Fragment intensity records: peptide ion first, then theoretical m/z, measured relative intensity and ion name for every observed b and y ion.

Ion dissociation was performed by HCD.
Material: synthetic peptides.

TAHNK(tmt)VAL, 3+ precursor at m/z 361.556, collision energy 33
```
- 391.230: 100 = b5 2+
- 132.102: 59 = y1
- 203.139: 26 = y2
- 310.151: 24 = b3
- 440.764: 21 = b6 2+
- 424.194: 17 = b4
- 212.601: 4 = b4 2+
- 476.282: 4 = b7 2+
- 173.092: 3 = b2
```

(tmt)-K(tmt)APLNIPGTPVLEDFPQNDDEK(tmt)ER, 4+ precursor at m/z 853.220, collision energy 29
```
- 491.826: 100 = b5 2+
- 548.368: 78 = b6 2+
- 1158.071: 53 = y18 2+
- 753.873: 41 = y10 2+
- 1030.510: 37 = y15 2+
- 675.929: 24 = b9 2+
- 1095.729: 24 = b6
- 982.645: 20 = b5
- 680.339: 18 = y9 2+
- 932.450: 16 = y13 2+
- 1359.670: 14 = y9
- 434.805: 10 = b4 2+
- 875.908: 10 = y12 2+
- 952.567: 10 = b14 2+
- 395.735: 8 = y4 2+
- 453.248: 8 = y5 2+
- 625.405: 8 = b8 2+
- 687.343: 8 = y15 3+
- 772.383: 8 = y18 3+
- 773.990: 8 = b11 2+
- 811.386: 8 = y11 2+
- 1109.545: 8 = y17 2+
- 175.119: 6 = y1
- 329.736: 6 = b2 2+
- 587.428: 6 = b1
- 658.465: 6 = b2
- 790.462: 6 = y4
- 905.489: 6 = y5
- 981.984: 6 = y14 2+
- 1506.739: 6 = y10
- 1081.034: 4 = y16 2+
- 1350.851: 4 = b9
- 331.213: 2 = y3 2+
- 661.419: 2 = y3
- 868.602: 2 = b4
- 1134.559: 2 = y7
- 1621.766: 2 = y11
- 1750.808: 2 = y12
```

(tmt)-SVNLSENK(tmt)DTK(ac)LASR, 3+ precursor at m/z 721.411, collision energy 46
```
- 317.202: 100 = b1
- 175.119: 79 = y1
- 530.314: 66 = b3
- 717.425: 52 = y6
- 416.271: 41 = b2
- 333.188: 21 = y3
- 643.398: 18 = b4
- 262.151: 17 = y2
- 446.272: 16 = y4
- 723.404: 13 = b9 2+
- 616.378: 11 = y5
- 730.430: 10 = b5
- 859.472: 9 = b6
- 832.452: 8 = y7
- 773.927: 6 = b10 2+
- 973.515: 6 = b7
- 760.418: 4 = y11 2+
- 652.380: 3 = y9 2+
- 665.890: 2 = b8 2+
- 858.980: 1 = b11 2+
- 873.981: 1 = y13 2+
- 1303.753: 1 = y9
```

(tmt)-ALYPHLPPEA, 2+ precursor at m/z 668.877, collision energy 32
```
- 413.203: 100 = y4
- 811.466: 32 = b5
- 577.355: 27 = b3
- 924.550: 25 = b6
- 316.150: 16 = y3
- 406.237: 15 = b5 2+
- 462.779: 8 = b6 2+
- 414.291: 6 = b2
- 511.305: 3 = b7 2+
- 674.407: 3 = b4
- 526.287: 2 = y5
- 624.353: 2 = b9 2+
- 301.207: 1 = b1
```

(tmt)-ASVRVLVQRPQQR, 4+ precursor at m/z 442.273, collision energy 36
```
- 487.308: 100 = b3
- 388.239: 63 = b2
- 175.119: 48 = y1
- 512.804: 14 = y8 2+
- 640.389: 12 = y10 2+
- 301.207: 9 = b1
- 456.262: 9 = y7 2+
- 427.262: 7 = y10 3+
- 342.699: 6 = y5 2+
- 562.338: 5 = y9 2+
- 531.325: 4 = b12 3+
- 528.289: 3 = y4
- 684.390: 3 = y5
- 733.439: 3 = y12 2+
- 406.728: 2 = y6 2+
- 689.923: 1 = y11 2+
```

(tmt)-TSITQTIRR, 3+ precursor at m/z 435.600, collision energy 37
```
- 418.250: 100 = b2
- 175.119: 66 = y1
- 531.334: 55 = b3
- 331.218: 23 = b1
- 632.382: 21 = b4
- 545.352: 10 = y4
- 387.733: 8 = y6 2+
- 565.840: 7 = b8 2+
- 774.458: 7 = y6
- 760.440: 6 = b5
- 487.791: 5 = y8 2+
- 974.572: 5 = y8
- 337.209: 4 = y5 2+
- 673.410: 4 = y5
- 273.180: 3 = y4 2+
- 444.304: 3 = y3
- 861.488: 3 = b6
```

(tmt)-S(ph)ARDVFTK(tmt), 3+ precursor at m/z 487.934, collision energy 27
```
- 370.171: 100 = b4 2+
- 419.705: 99 = b5 2+
- 312.657: 90 = b3 2+
- 533.316: 90 = y7 2+
- 477.323: 68 = y2
- 493.239: 64 = b6 2+
- 624.392: 53 = y3
- 397.169: 35 = b1
- 376.276: 31 = y1
- 838.487: 27 = y5
- 723.460: 24 = y4
- 543.763: 13 = b7 2+
- 497.798: 12 = y6 2+
- 312.700: 4 = y3 2+
```

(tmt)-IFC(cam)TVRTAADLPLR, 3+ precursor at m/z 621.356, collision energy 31
```
- 682.863: 100 = b10 2+
- 498.340: 52 = y4
- 739.405: 19 = b11 2+
- 175.119: 15 = y1
- 844.474: 12 = b13 2+
- 760.406: 6 = y13 2+
- 856.489: 6 = y8
- 503.789: 5 = b6 2+
- 787.932: 5 = b12 2+
- 751.401: 4 = b4
- 343.254: 3 = b1
- 385.256: 3 = y3
- 684.404: 3 = y6
- 755.441: 3 = y7
- 556.333: 2 = y10 2+
- 613.367: 2 = y5
- 650.353: 2 = b3
- 850.469: 2 = b5
- 490.323: 1 = b2
- 554.313: 1 = b7 2+
- 625.350: 1 = b9 2+
```

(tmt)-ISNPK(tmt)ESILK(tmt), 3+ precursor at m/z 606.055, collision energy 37
```
- 636.918: 100 = y7 2+
- 737.456: 86 = y9 2+
- 343.254: 54 = b1
- 376.276: 54 = y1
- 489.360: 47 = y2
- 544.329: 45 = b3
- 564.345: 45 = b6 2+
- 607.861: 44 = b7 2+
- 689.476: 42 = y4
- 664.403: 36 = b8 2+
- 499.824: 30 = b5 2+
- 430.286: 28 = b2
- 818.518: 24 = y5
- 720.945: 23 = b9 2+
- 693.940: 19 = y8 2+
- 602.444: 16 = y3
- 588.392: 5 = y6 2+
- 641.382: 4 = b4
- 1327.799: 3 = b8
- 1214.714: 2 = b7
- 1272.829: 2 = y7
```

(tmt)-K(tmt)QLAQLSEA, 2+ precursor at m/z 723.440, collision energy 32
```
- 514.337: 100 = b5 2+
- 570.879: 53 = b6 2+
- 614.395: 40 = b7 2+
- 678.916: 29 = b8 2+
- 450.308: 25 = b4 2+
- 899.608: 7 = b4
- 1027.666: 7 = b5
- 587.428: 5 = b1
- 828.571: 4 = b3
- 306.130: 3 = y3
- 219.098: 2 = y2
- 1140.750: 2 = b6
- 419.214: 1 = y4
```

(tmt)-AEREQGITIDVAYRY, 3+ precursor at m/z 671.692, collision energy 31
```
- 671.862: 100 = b10 2+
- 671.351: 70 = y5
- 756.915: 19 = b12 2+
- 721.396: 15 = b11 2+
- 786.378: 13 = y6
- 557.806: 9 = b8 2+
- 507.283: 7 = b7 2+
- 1000.510: 7 = y8
- 572.283: 6 = y4
- 614.348: 6 = b9 2+
- 293.679: 5 = b3 2+
- 450.740: 5 = b6 2+
- 182.081: 4 = y1
- 358.200: 4 = b4 2+
- 838.446: 4 = b13 2+
- 899.462: 4 = y7
- 338.182: 3 = y2
- 430.250: 3 = b2
- 900.474: 3 = b6
- 301.207: 2 = b1
- 422.230: 2 = b5 2+
- 501.246: 2 = y3
- 715.394: 2 = b4
- 792.412: 2 = y13 2+
- 1170.615: 2 = y10
- 649.841: 1 = y11 2+
- 843.452: 1 = b5
- 1114.605: 1 = b8
```

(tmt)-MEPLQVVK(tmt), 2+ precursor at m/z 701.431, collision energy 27
```
- 490.253: 100 = b2
- 912.608: 86 = y6
- 376.276: 40 = y1
- 361.211: 28 = b1
- 475.344: 26 = y2
- 1026.586: 19 = b7
- 1041.651: 19 = y7
- 574.413: 18 = y3
- 828.449: 18 = b5
- 927.517: 18 = b6
- 700.390: 12 = b4
- 815.555: 5 = y5
- 456.808: 4 = y6 2+
- 587.306: 3 = b3
- 521.329: 2 = y7 2+
```

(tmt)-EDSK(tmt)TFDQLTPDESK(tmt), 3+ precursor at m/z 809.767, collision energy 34
```
- 641.340: 100 = b7 2+
- 804.430: 74 = y5
- 705.369: 47 = b8 2+
- 592.350: 30 = y3
- 761.911: 25 = b9 2+
- 474.240: 19 = b2
- 463.308: 18 = y2
- 812.435: 16 = b10 2+
- 905.478: 13 = y6
- 707.377: 10 = y4
- 376.276: 9 = y1
- 402.719: 8 = y5 2+
- 359.213: 6 = b1
- 583.827: 6 = b6 2+
- 510.292: 5 = b5 2+
- 918.475: 4 = b12 2+
- 1146.620: 4 = y8
- 459.768: 3 = b4 2+
- 977.530: 3 = y13 2+
- 1018.562: 3 = y7
- 1019.577: 3 = b5
- 1281.673: 3 = b7
- 453.243: 2 = y6 2+
- 561.272: 2 = b3
- 1035.044: 1 = y14 2+
- 1409.731: 1 = b8
```

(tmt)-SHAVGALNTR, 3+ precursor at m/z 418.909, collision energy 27
```
- 631.352: 100 = y6
- 263.153: 70 = b3 2+
- 227.634: 51 = b2 2+
- 454.261: 46 = b2
- 525.298: 39 = b3
- 341.198: 22 = b5 2+
- 730.421: 22 = y7
- 312.687: 15 = b4 2+
- 503.294: 13 = y4
- 574.331: 11 = y5
- 390.210: 10 = y3
- 376.716: 7 = b6 2+
- 175.119: 4 = y1
- 801.458: 4 = y8
- 317.202: 3 = b1
- 276.167: 2 = y2
- 365.714: 2 = y7 2+
- 681.388: 2 = b5
- 752.425: 2 = b6
- 252.150: 1 = y4 2+
- 490.280: 1 = b8 2+
- 624.367: 1 = b4
```